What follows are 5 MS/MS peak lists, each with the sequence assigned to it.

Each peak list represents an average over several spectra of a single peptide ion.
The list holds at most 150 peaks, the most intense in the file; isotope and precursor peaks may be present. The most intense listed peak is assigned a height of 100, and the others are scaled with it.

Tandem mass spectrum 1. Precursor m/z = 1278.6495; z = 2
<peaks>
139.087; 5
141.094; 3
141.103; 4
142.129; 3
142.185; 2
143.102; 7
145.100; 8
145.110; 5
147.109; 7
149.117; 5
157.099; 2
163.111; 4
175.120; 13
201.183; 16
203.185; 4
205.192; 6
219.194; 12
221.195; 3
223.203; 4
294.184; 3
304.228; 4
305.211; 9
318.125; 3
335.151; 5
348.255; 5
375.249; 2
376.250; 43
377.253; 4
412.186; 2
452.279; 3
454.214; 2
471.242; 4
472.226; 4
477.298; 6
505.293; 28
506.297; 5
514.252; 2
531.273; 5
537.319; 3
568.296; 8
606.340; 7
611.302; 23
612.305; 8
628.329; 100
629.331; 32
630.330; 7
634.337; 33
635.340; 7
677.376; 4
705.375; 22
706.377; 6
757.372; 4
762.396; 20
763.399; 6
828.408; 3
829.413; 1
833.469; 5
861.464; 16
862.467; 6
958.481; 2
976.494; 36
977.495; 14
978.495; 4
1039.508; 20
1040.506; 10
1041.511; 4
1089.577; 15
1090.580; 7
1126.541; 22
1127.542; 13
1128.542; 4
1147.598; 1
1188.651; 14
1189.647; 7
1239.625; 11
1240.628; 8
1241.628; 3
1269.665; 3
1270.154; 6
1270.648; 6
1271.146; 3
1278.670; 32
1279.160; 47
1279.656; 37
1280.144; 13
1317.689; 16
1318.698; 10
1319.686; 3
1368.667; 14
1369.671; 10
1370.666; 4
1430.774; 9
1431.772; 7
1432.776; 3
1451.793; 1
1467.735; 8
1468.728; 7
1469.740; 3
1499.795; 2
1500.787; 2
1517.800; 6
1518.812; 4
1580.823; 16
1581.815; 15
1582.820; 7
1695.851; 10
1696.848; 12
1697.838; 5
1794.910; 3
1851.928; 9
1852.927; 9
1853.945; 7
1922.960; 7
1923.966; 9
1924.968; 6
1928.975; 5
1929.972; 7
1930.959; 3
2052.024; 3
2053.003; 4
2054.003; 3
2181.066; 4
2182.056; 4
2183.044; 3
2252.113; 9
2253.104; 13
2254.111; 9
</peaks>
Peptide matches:
- [iTRAQ8plex]-AEEAGVDLVEISPNAEPPVC[Carbamidomethyl]R 99%
Fragment annotation:
- 157.10: internal-GV
- 175.12: y1
- 294.18: internal-PPV
- 305.21: intact tag
- 318.13: y2-NH3
- 335.15: y2
- 348.26: a1
- 376.25: b1
- 377.25: b1 iso1
- 412.19: internal-PNAE
- 454.21: internal-PPVC[Carbamidomethyl]
- 477.30: a2
- 505.29: b2
- 506.30: b2 iso1
- 514.25: y4-NH3
- 531.27: y4
- 606.34: a3
- 611.30: y5-NH3
- 612.31: y5-NH3 iso1
- 628.33: y5
- 629.33: y5 iso1
- 630.33: y5 iso2
- 634.34: b3
- 635.34: b3 iso1
- 677.38: a4
- 705.38: b4
- 706.38: b4 iso1
- 757.37: y6
- 762.40: b5
- 763.40: b5 iso1
- 828.41: y7
- 829.41: y7 iso1
- 833.47: a6
- 861.46: b6
- 862.47: b6 iso1
- 958.48: b7-H2O
- 976.49: b7
- 977.50: b7 iso1
- 978.50: b7 iso2
- 1039.51: y9
- 1040.51: y9 iso1
- 1041.51: y9 iso2
- 1089.58: b8
- 1090.58: b8 iso1
- 1126.54: y10
- 1127.54: y10 iso1
- 1128.54: y10 iso2
- 1188.65: b9
- 1189.65: b9 iso1
- 1239.63: y11
- 1240.63: y11 iso1
- 1241.63: y11 iso2
- 1269.67: parent-H2O²⁺
- 1270.15: parent-NH3²⁺
- 1270.65: parent-NH3²⁺ iso1
- 1271.15: parent-NH3²⁺ iso2
- 1278.67: parent²⁺
- 1279.16: parent²⁺ iso1
- 1279.66: parent²⁺ iso2
- 1280.14: parent²⁺ iso3
- 1317.69: b10
- 1318.70: b10 iso1
- 1319.69: b10 iso2
- 1368.67: y12
- 1369.67: y12 iso1
- 1370.67: y12 iso2
- 1430.77: b11
- 1431.77: b11 iso1
- 1432.78: b11 iso2
- 1467.74: y13
- 1468.73: y13 iso1
- 1469.74: y13 iso2
- 1499.80: b12-H2O
- 1500.79: b12-H2O iso1
- 1517.80: b12
- 1518.81: b12 iso1
- 1580.82: y14
- 1581.82: y14 iso1
- 1582.82: y14 iso2
- 1695.85: y15
- 1696.85: y15 iso1
- 1697.84: y15 iso2
- 1794.91: y16
- 1851.93: y17
- 1852.93: y17 iso1
- 1853.95: y17 iso2
- 1922.96: y18
- 1923.97: y18 iso1
- 1924.97: y18 iso2
- 1928.98: b16
- 1929.97: b16 iso1
- 1930.96: b16 iso2
- 2052.02: y19
- 2053.00: y19 iso1
- 2054.00: y19 iso2
- 2181.07: y20
- 2182.06: y20 iso1
- 2183.04: y20 iso2

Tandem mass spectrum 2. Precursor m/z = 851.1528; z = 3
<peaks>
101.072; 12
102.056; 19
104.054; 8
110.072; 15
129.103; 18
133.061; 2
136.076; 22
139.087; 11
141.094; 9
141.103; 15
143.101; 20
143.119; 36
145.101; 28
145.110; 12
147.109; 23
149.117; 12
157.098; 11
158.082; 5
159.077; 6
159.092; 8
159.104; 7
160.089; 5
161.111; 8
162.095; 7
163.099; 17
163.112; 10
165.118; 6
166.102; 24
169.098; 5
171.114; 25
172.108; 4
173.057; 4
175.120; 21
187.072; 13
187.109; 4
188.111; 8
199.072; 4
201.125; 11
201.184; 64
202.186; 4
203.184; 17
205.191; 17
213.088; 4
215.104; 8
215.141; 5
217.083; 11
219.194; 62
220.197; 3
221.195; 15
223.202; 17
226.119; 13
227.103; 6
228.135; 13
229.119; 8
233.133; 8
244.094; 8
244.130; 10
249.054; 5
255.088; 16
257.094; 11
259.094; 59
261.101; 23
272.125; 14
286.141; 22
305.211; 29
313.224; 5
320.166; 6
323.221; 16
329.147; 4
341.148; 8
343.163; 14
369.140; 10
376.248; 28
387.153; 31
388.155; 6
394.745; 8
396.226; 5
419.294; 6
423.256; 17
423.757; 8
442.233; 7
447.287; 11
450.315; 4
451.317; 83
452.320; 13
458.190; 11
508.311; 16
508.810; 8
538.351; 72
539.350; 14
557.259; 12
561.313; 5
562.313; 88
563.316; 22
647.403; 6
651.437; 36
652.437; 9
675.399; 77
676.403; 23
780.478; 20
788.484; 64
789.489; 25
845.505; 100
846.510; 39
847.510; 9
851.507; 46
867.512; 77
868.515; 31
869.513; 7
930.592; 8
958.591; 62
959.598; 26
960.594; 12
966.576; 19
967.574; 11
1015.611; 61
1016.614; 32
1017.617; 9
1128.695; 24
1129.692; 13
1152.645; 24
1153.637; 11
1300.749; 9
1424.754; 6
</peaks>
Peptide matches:
- [iTRAQ8plex]-AADIIGIGIN[Deamidated]GVDAVSELSK[iTRAQ8plex] 99%
Fragment annotation:
- 102.06: imm E
- 129.10: internal-GV-CO
- 143.12: internal-IG-CO
- 157.10: internal-GV
- 159.08: internal-AD-CO
- 169.10: internal-VS-H2O
- 171.11: internal-IG
- 173.06: internal-N[Deamidated]G
- 187.07: internal-AD
- 187.11: internal-VS
- 199.07: internal-SE-H2O
- 201.13: internal-LS
- 215.10: internal-VD
- 217.08: internal-SE
- 228.14: internal-GIG
- 229.12: internal-DI
- 272.13: internal-N[Deamidated]GV
- 286.14: internal-GIN[Deamidated]
- 305.21: intact tag
- 343.16: internal-GIN[Deamidated]G
- 376.25: b1
- 387.15: internal-N[Deamidated]GVD
- 388.16: internal-N[Deamidated]GVD iso1
- 419.29: a2
- 447.29: b2
- 451.32: y1
- 452.32: y1 iso1
- 538.35: y2
- 539.35: y2 iso1
- 562.31: b3
- 563.32: b3 iso1
- 647.40: a4
- 651.44: y3
- 652.44: y3 iso1
- 675.40: b4
- 676.40: b4 iso1
- 780.48: y4
- 788.48: b5
- 789.49: b5 iso1
- 845.51: b6
- 846.51: b6 iso1
- 847.51: b6 iso2
- 867.51: y5
- 868.52: y5 iso1
- 869.51: y5 iso2
- 930.59: a7
- 958.59: b7
- 959.60: b7 iso1
- 960.59: b7 iso2
- 966.58: y6
- 967.57: y6 iso1
- 1015.61: b8
- 1016.61: b8 iso1
- 1017.62: b8 iso2
- 1128.70: b9
- 1129.69: b9 iso1
- 1152.65: y8
- 1153.64: y8 iso1
- 1300.75: b11

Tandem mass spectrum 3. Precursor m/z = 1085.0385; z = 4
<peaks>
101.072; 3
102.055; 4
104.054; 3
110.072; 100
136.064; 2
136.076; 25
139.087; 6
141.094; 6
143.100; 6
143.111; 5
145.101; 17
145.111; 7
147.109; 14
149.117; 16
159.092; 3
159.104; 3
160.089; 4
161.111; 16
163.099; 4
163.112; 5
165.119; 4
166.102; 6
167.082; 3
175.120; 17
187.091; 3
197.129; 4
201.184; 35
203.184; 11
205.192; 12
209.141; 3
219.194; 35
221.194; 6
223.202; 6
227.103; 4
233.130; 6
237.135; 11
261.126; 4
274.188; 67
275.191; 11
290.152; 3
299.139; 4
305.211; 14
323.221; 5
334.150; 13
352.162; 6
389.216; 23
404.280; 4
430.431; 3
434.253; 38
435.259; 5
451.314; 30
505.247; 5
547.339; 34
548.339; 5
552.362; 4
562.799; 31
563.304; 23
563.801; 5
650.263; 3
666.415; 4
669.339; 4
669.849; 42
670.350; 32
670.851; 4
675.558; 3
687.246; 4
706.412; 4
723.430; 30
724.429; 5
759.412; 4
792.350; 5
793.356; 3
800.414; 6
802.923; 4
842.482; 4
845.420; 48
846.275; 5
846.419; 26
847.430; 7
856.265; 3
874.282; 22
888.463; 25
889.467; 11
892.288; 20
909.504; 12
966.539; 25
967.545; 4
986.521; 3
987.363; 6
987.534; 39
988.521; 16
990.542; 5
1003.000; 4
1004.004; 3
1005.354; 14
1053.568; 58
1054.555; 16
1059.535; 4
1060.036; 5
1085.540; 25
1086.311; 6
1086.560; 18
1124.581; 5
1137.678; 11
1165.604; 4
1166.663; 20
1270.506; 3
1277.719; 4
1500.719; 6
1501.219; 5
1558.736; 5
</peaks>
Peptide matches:
- [iTRAQ8plex]-EIPDEVHVDPYLC[Carbamidomethyl]TYYYEINNQK[iTRAQ8plex]PPFN[Deamidated]DVR 90%
Fragment annotation:
- 101.07: imm Q
- 102.06: imm E
- 110.07: imm H
- 136.08: imm Y
- 175.12: y1
- 209.14: internal-VH-CO
- 233.13: internal-PY-CO
- 237.14: internal-VH
- 261.13: internal-PY
- 274.19: y2
- 275.19: y2 iso1
- 305.21: intact tag
- 352.16: internal-HVD
- 389.22: y3
- 434.25: b1
- 435.26: b1 iso1
- 547.34: b2
- 548.34: b2 iso1
- 562.80: b7²⁺
- 563.30: b7²⁺ iso1
- 563.80: b7²⁺ iso2
- 669.85: b9²⁺
- 670.35: b9²⁺ iso1
- 670.85: b9²⁺ iso2
- 759.41: b4
- 845.42: y7
- 846.42: y7 iso1
- 847.43: y7 iso2
- 888.46: b5
- 889.47: b5 iso1
- 987.53: b6
- 1124.58: b7
- 1277.72: y8

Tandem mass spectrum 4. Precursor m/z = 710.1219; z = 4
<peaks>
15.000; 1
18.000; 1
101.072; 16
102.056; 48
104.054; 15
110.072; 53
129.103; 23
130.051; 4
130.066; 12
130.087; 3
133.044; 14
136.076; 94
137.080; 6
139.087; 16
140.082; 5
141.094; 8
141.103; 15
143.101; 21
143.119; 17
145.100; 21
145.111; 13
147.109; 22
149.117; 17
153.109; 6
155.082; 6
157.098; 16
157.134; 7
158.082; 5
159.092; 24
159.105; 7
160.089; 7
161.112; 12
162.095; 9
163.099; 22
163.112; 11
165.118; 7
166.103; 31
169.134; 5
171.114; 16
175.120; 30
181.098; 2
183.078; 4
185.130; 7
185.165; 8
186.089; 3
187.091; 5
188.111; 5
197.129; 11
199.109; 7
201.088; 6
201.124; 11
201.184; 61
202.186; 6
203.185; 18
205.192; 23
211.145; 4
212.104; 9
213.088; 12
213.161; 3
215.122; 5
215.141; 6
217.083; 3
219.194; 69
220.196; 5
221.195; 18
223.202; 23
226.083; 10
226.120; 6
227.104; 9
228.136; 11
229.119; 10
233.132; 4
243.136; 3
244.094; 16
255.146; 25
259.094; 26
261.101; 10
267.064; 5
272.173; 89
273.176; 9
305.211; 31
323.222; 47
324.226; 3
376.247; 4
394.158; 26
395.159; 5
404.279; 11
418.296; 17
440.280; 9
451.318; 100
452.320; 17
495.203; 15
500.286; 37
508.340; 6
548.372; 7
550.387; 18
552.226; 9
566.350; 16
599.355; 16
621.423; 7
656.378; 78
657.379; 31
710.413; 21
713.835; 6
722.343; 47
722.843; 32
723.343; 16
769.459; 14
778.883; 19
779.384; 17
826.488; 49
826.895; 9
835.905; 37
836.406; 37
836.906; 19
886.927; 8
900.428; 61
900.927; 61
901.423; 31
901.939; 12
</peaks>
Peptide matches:
- [iTRAQ8plex]-C[Pyro-carbamidomethyl]LHTGISEEELNEIVGLGVVEPR 99%
Fragment annotation:
- 102.06: imm E
- 110.07: imm H
- 175.12: y1
- 228.14: internal-GLG
- 255.15: y2-NH3
- 272.17: y2
- 273.18: y2 iso1
- 305.21: intact tag
- 500.29: y4
- 599.36: y5
- 656.38: y6
- 657.38: y6 iso1
- 722.34: b10²⁺
- 722.84: b10²⁺ iso1
- 723.34: b10²⁺ iso2
- 769.46: y7
- 778.88: b11²⁺
- 779.38: b11²⁺ iso1
- 826.49: y8
- 826.90: b12-H2O²⁺
- 835.91: b12²⁺
- 836.41: b12²⁺ iso1
- 836.91: b12²⁺ iso2
- 900.43: b13²⁺
- 900.93: b13²⁺ iso1
- 901.42: b13²⁺ iso2
- 901.94: b13²⁺ iso3

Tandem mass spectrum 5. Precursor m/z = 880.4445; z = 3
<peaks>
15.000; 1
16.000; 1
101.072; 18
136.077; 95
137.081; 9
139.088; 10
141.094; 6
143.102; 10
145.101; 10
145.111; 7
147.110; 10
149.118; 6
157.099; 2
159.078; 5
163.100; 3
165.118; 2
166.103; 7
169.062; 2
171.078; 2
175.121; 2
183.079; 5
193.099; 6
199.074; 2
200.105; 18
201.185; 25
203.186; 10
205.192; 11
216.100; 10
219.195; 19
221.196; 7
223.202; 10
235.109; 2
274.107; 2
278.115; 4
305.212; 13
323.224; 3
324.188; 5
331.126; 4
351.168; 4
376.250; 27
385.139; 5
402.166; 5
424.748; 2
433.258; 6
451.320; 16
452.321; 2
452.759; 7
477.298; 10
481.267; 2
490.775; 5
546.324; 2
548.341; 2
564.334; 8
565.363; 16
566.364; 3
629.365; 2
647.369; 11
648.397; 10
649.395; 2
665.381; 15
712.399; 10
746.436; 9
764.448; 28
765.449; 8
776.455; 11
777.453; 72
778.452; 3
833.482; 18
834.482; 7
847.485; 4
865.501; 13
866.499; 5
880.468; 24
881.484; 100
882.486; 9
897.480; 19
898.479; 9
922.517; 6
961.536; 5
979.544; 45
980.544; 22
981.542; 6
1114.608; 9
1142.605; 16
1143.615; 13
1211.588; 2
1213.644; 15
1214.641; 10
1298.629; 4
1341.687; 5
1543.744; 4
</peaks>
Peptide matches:
- [iTRAQ8plex]-ATSTVTGGYAQSDAQGQM[Oxidation]NK[iTRAQ8plex] 99%
Fragment annotation:
- 101.07: imm Q
- 136.08: imm Y
- 137.08: imm Y iso1
- 159.08: internal-TG
- 200.11: internal-AQ
- 216.10: internal-QS
- 235.11: internal-YA
- 274.11: internal-SDA
- 278.12: internal-GGY
- 305.21: intact tag
- 331.13: internal-QSD
- 376.25: b1
- 402.17: internal-AQSD
- 451.32: y1
- 452.32: y1 iso1
- 477.30: b2
- 546.32: b3-H2O
- 548.34: y2-NH3
- 564.33: b3
- 565.36: y2
- 566.36: y2 iso1
- 647.37: b4-H2O
- 648.40: y3-CH4SO
- 649.40: y3-CH4SO iso1
- 665.38: b4
- 712.40: y3
- 746.44: b5-H2O
- 764.45: b5
- 765.45: b5 iso1
- 776.46: y4-CH4SO
- 833.48: y5-CH4SO
- 834.48: y5-CH4SO iso1
- 847.49: b6-H2O
- 865.50: b6
- 866.50: b6 iso1
- 897.48: y5
- 898.48: y5 iso1
- 922.52: b7
- 961.54: b8-H2O
- 979.54: b8
- 980.54: b8 iso1
- 981.54: b8 iso2
- 1114.61: a9
- 1142.61: b9
- 1143.62: b9 iso1
- 1211.59: y8
- 1213.64: b10
- 1214.64: b10 iso1
- 1298.63: y9
- 1341.69: b11
- 1543.74: b13

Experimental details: Sampled organism(s): Escherichia coli. Fragmentation used: HCD.